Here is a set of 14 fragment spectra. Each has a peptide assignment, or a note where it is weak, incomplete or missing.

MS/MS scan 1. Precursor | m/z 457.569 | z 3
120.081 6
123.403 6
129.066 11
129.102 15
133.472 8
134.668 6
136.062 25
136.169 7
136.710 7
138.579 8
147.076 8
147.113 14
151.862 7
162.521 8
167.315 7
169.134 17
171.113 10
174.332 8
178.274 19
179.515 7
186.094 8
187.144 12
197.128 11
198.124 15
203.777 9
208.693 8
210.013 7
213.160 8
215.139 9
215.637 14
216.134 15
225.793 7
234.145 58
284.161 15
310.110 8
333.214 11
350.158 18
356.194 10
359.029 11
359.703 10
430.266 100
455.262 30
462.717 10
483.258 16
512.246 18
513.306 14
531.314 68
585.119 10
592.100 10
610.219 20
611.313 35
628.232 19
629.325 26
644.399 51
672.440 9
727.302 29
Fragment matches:
y1-H2O	129.102
y1	147.113
int PV-CO	169.134
int AV	171.113
int IT-CO	187.144
int PV	197.128
int VI	213.160
int IT	215.139
y4^2+	215.637
y2-H2O	216.134
y2	234.145
int PVS	284.161
y3	333.214
y4	430.266
y5-H2O	513.306
y5	531.314
b6-H2O	610.219
b6	628.232
b7-H3PO4	629.325
y6	644.399
b7	727.302
Proposed sequence: SS(ph)SKSAVITPVSK
Confidence in the match: 0.35
Alternatives: SSS(ph)KSAVITPVSK - 0.30; S(ph)SSKSAVITPVSK - 0.20; SSSKS(ph)AVITPVSK - 0.05
Neutral mass: 1369.685 Da

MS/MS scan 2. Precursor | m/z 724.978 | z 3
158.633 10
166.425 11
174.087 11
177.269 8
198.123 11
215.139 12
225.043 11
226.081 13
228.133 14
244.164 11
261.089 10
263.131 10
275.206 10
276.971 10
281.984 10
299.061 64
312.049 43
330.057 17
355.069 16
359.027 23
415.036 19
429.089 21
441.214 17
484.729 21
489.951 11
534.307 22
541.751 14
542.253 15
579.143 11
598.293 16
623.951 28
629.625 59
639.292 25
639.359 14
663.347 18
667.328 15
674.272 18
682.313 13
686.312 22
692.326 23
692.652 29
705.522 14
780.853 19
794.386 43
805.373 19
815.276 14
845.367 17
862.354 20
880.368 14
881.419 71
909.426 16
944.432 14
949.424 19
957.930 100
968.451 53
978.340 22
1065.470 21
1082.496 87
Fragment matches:
int LN	228.133
int ME	261.089
y2	275.206
y7^2+	441.214
y8^2+	484.729
y4	534.307
y9^2+	541.751
y9^2+ M+1	542.253
y10^2+	598.293
y5	663.347
y13^2+	780.853
y6	794.386
b7	815.276
y14^2+	845.367
b8-H3PO4	880.368
y7	881.419
y15^2+	909.426
y16-NH3^2+	944.432
y8	968.451
b8	978.340
y9-NH3	1065.470
y9	1082.496
Proposed sequence: TS(ph)SKEDSYLNSSMEMQKK
Confidence in the match: 0.35
Alternatives: T(ph)SSKEDSYLNSSMEMQKK - 0.35; TSS(ph)KEDSYLNSSMEMQKK - 0.25
Neutral mass: 2171.912 Da

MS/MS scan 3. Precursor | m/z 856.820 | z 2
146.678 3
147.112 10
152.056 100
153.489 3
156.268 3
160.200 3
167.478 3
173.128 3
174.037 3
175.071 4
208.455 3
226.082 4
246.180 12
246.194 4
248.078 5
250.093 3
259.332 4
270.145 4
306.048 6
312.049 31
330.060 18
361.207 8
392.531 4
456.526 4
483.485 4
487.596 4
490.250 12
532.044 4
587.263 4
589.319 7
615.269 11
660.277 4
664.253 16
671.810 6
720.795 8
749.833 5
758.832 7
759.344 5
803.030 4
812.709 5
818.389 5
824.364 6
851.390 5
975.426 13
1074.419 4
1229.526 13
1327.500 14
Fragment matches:
y1	147.112
b2	175.071
y2	246.180
b3-H2O	270.145
y3	361.207
y4	490.250
y5	589.319
y12-H3PO4^2+	664.253
y13-H3PO4^2+	720.795
y9-H3PO4	975.426
y12-H3PO4	1327.500
Proposed sequence: SSIGS(ph)QDS(ph)SDVEDVK
Confidence in the match: 0.60
Alternatives: SSIGS(ph)QDSS(ph)DVEDVK - 0.35
Neutral mass: 1711.625 Da

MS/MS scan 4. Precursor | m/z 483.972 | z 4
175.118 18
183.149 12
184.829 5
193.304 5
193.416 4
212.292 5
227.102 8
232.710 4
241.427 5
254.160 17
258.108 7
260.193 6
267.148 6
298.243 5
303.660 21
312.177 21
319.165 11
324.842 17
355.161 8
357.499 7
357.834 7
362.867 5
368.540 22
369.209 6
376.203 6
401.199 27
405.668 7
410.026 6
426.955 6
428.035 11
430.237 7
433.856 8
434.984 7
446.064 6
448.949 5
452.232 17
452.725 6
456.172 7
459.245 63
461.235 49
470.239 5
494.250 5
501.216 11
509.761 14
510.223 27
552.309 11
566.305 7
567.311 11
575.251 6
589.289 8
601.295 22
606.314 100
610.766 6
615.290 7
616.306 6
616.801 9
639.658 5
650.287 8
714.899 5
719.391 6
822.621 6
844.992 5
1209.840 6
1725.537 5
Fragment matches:
y1	175.118
b2	254.160
y4^2+	303.660
y2	312.177
b7-H3PO4^2+	376.203
y3	459.245
b9-H3PO4^2+	510.223
y4-NH3	589.289
y4	606.314
b11-H3PO4^2+	615.290
y5	719.391
Proposed sequence: RPSQS(ph)GRST(ph)PIFFHR
Confidence in the match: 0.35
Alternatives: RPS(ph)QSGRST(ph)PIFFHR - 0.25; RPSQS(ph)GRS(ph)TPIFFHR - 0.15; RPS(ph)QSGRS(ph)TPIFFHR - 0.10
Neutral mass: 1931.859 Da

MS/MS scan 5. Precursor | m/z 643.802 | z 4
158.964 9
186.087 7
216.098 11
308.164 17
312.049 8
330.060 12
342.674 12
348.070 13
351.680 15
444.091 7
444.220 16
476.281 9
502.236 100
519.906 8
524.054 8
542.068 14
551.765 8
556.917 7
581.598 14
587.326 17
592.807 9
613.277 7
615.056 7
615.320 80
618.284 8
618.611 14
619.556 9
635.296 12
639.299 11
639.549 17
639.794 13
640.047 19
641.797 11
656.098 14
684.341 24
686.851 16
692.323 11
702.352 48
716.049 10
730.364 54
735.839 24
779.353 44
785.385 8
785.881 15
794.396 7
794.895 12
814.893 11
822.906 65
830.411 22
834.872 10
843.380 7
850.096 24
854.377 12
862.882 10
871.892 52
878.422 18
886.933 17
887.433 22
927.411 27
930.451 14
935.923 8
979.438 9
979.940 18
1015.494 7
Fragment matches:
b4-NH3^2+	186.087
int SQ	216.098
b6^2+	308.164
b7-H2O^2+	342.674
b7^2+	351.680
b9^2+	444.220
y4	476.281
b5	502.236
y14^3+	519.906
b11^2+	551.765
y16^3+	581.598
a6	587.326
y11-H3PO4^2+	592.807
b6	615.320
precursor-H2O^4+	639.299
precursor-NH3^4+	639.549
precursor-NH3^4+ M+1	639.794
precursor-NH3^4+ M+2	640.047
y11^2+	641.797
b7-H2O	684.341
y13-H3PO4^2+	686.851
y12^2+	692.323
b7	702.352
y14-H3PO4^2+	730.364
y13^2+	735.839
y14^2+	779.353
y15-H3PO4^2+	794.396
y15-H3PO4^2+ M+1	794.895
y16-H3PO4^2+	822.906
b8	830.411
y15^2+	843.380
y16-H2O^2+	862.882
y16^2+	871.892
y17-H3PO4^2+	886.933
b9	887.433
y17-NH3^2+	927.411
y18-H3PO4^2+	930.451
y17^2+	935.923
y18^2+	979.438
y18^2+ M+1	979.940
b10	1015.494
Proposed sequence: RSGSNISQGQSSTGHTTRSS(ph)TSLR
Confidence in the match: 0.30
Alternatives: RSGSNISQGQSSTGHTTRS(ph)STSLR - 0.25; RSGSNISQGQSSTGHTT(ph)RSSTSLR - 0.15; RSGSNISQGQSSTGHT(ph)TRSSTSLR - 0.15
Neutral mass: 2571.179 Da

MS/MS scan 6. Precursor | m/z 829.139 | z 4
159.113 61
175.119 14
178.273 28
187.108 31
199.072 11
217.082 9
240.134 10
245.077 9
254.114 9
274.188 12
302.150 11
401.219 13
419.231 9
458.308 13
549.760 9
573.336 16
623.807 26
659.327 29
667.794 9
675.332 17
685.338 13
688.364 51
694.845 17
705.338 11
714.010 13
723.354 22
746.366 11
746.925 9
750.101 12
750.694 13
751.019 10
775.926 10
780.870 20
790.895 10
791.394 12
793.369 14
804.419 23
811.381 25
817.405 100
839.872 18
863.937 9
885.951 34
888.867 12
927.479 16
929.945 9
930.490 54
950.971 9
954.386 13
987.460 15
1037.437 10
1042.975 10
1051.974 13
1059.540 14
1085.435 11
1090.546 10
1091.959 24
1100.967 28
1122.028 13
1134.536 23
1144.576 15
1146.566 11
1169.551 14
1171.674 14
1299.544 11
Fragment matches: no assignments
Proposed sequence: unknown
Neutral mass: 3312.527 Da

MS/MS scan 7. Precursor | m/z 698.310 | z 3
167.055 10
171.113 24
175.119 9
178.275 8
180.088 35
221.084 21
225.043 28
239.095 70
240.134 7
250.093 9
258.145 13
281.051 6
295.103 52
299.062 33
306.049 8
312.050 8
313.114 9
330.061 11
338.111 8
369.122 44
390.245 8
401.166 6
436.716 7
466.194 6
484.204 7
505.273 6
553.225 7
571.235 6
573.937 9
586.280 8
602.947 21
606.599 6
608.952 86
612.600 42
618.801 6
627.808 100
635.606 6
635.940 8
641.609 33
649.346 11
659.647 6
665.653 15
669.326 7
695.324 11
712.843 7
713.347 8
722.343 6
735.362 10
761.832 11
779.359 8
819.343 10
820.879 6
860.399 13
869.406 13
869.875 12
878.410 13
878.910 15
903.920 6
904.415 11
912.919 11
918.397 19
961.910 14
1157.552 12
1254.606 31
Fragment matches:
b2	171.113
y1	175.119
b3-H2O	240.134
b3	258.145
y3	390.245
int SPTD	401.166
y7^2+	436.716
y4	505.273
y16^3+	612.600
y11-H2O^2+	618.801
y11^2+	627.808
y17^3+	641.609
precursor-H3PO4^3+	665.653
y12-H3PO4^2+	669.326
y13-H3PO4^2+	712.843
y13-H3PO4^2+ M+1	713.347
y6	735.362
y13^2+	761.832
y14^2+	819.343
y15-H3PO4^2+	820.879
y16-H3PO4^2+	869.406
y15^2+	869.875
y17-H3PO4^2+	912.919
y16^2+	918.397
y17^2+	961.910
y10	1157.552
y11	1254.606
Proposed sequence: AVSPTDST(ph)PPSTHTEDSKR
Confidence in the match: 0.90
Alternatives: AVSPTDS(ph)TPPSTHTEDSKR - 0.05
Calculated monoisotopic mass: 2091.9110 Da
Neutral mass: 2091.908 Da
Order not shown by the fragments: A1-V2, S7-T8, P10-T12, T14-E15, S17-K18

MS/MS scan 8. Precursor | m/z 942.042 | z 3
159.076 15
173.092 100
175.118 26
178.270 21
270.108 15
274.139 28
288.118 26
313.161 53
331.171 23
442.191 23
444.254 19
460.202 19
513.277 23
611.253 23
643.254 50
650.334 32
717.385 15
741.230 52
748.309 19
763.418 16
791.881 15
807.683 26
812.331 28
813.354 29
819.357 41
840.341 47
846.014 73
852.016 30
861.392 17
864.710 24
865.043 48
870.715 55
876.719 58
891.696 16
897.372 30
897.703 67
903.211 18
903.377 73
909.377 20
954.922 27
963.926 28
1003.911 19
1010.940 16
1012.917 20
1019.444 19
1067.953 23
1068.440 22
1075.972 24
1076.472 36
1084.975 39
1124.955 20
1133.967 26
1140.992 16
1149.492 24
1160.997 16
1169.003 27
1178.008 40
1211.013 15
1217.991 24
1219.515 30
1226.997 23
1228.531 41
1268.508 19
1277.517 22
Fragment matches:
b2	173.092
y1	175.118
int TGE-H2O	270.108
b3	274.139
int TGE	288.118
b5-H2O	442.191
y4-H3PO4	444.254
b5	460.202
y5-H3PO4	611.253
y6-H3PO4	748.309
y7-H3PO4	861.392
precursor-H3PO4^3+	909.377
y17-H3PO4^2+	1012.917
y19-H3PO4^2+	1133.967
b21-H3PO4^2+	1149.492
y10-H3PO4	1219.515
y21-H3PO4^2+	1226.997
y22-H3PO4^2+	1277.517
Proposed sequence: TATGENQNDDFKDANEDLHS(ph)LSS(ph)R
Confidence in the match: 0.60
Alternatives: TATGENQNDDFKDANEDLHS(ph)LS(ph)SR - 0.35
Neutral mass: 2823.104 Da

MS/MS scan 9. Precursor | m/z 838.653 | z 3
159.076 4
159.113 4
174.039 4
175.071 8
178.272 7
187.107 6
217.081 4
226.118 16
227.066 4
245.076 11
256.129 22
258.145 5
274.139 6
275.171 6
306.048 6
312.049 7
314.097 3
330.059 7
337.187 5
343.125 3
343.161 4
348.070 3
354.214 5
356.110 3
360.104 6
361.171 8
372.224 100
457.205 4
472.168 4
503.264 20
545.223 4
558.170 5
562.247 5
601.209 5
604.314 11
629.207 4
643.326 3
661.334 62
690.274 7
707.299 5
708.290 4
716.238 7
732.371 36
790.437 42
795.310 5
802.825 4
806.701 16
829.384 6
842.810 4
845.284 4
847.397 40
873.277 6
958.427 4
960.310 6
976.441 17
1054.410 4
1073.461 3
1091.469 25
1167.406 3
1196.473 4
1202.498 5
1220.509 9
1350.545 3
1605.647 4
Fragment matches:
int SA	159.076
int SV-CO	159.113
b2	175.071
int SV	187.107
int DE-CO	217.081
int PQ	226.118
int DE-H2O	227.066
int DE	245.076
b3-H2O	256.129
y2-NH3	258.145
b3	274.139
y2	275.171
b4-H2O	343.161
y3-H2O	354.214
int DED	360.104
b4	361.171
y3	372.224
b5-H2O	457.205
y4	503.264
b6-NH3	545.223
b6	562.247
y5	604.314
y6-H2O	643.326
y6	661.334
b7-H2O	707.299
b7-NH3	708.290
y7	732.371
b8-NH3	795.310
y15-H3PO4^2+	802.825
y8-H2O	829.384
y15-H2O^2+	842.810
y8	847.397
y9-H2O	958.427
y9	976.441
y10-H2O	1073.461
y10	1091.469
b12-H3PO4	1196.473
y11-H2O	1202.498
y11	1220.509
Proposed sequence: SSVSNSYSAS(ph)DEEDEDAGTMPQK
Confidence in the match: 0.90
Alternatives: SSVSNSYS(ph)ASDEEDEDAGTMPQK - 0.10
Calculated monoisotopic mass: 2512.9425 Da
Neutral mass: 2512.937 Da
Order not shown by the fragments: N5-S6, Y7-E12, Q22-K23

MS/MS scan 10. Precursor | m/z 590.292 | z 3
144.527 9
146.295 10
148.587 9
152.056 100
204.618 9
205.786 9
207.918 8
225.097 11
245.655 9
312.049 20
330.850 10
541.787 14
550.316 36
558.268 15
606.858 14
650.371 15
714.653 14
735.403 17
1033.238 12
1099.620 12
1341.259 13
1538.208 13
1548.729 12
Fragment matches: no assignments
Proposed sequence: none found
Neutral mass: 1767.854 Da

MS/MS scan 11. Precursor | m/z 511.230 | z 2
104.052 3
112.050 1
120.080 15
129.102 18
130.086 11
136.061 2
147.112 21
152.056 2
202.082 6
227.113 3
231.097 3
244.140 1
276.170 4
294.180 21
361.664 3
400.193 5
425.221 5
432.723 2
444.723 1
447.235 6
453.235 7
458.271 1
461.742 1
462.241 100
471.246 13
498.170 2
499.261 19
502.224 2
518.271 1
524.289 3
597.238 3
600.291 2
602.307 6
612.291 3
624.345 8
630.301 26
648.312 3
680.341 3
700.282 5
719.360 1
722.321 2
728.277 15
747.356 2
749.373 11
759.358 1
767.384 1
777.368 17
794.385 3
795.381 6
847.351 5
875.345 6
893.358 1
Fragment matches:
M immonium	104.052
F immonium	120.080
y1-H2O	129.102
y1-NH3	130.086
y1	147.112
b2-NH3	227.113
b2	244.140
y2-H2O	276.170
y2	294.180
b4-H3PO4	400.193
y3	425.221
precursor-H3PO4^2+	462.241
b4	498.170
b5-H3PO4	499.261
precursor-H2O^2+	502.224
y4	524.289
b5	597.238
b6-H3PO4	630.301
y6-H3PO4	680.341
a6	700.282
b6	728.277
b7-H3PO4	777.368
a7	847.351
b7	875.345
Proposed sequence: SRS(ph)SVMFK
Confidence in the match: 0.55
Alternatives: SRSS(ph)VMFK - 0.45
Neutral mass: 1020.445 Da

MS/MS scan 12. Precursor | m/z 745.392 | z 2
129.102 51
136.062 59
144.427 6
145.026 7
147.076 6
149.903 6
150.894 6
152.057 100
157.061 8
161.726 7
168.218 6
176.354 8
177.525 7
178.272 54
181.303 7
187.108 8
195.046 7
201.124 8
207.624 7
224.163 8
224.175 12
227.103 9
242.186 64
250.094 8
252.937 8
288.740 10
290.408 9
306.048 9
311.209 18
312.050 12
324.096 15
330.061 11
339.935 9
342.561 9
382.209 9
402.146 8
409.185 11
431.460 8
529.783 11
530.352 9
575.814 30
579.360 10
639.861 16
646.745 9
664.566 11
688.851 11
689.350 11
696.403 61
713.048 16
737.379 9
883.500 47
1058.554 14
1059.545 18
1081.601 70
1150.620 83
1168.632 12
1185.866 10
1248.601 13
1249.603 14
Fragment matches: no assignments
Proposed sequence: none found
Neutral mass: 1488.769 Da

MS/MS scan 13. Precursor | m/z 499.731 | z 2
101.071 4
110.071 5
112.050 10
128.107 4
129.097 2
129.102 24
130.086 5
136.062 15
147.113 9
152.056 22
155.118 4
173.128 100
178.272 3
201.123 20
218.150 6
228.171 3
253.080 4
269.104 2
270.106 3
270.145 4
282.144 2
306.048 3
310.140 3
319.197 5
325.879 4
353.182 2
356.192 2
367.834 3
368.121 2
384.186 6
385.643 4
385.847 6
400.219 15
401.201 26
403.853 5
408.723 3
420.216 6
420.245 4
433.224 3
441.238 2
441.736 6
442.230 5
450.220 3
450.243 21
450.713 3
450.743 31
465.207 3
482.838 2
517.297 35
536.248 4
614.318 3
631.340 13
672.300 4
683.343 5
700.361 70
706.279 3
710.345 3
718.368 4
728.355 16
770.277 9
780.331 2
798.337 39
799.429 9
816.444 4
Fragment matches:
y1-H2O	129.102
y1-NH3	130.086
y1	147.113
a2	173.128
b2	201.123
y2	218.150
b3-H3PO4	270.145
y3	319.197
b3	368.121
b4-H3PO4	384.186
y8-H3PO4^2+	400.219
y4	420.245
precursor-H3PO4^2+	450.743
y5	517.297
y6-NH3	614.318
y6	631.340
y7-H3PO4	700.361
y7-H2O	780.331
y7	798.337
y8-H3PO4	799.429
Proposed sequence: TVS(ph)NPTTAK
Confidence in the match: 0.99
Calculated monoisotopic mass: 997.4481 Da
Neutral mass: 997.447 Da
Order not shown by the fragments: T1-V2

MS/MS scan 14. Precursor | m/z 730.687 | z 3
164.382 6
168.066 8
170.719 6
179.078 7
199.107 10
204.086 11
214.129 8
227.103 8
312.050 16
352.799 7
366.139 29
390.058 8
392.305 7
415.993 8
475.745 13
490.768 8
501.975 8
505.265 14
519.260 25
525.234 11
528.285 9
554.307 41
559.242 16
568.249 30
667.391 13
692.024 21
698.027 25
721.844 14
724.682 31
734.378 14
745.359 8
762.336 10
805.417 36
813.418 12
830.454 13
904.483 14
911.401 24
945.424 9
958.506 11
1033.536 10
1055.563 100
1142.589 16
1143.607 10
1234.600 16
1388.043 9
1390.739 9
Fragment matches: no assignments
Proposed sequence: none found
Neutral mass: 2189.039 Da

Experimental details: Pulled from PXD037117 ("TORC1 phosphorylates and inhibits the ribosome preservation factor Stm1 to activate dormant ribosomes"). Species listed for the study: Saccharomyces cerevisiae and Homo sapiens. Data were collected on Orbitrap Fusion Lumos.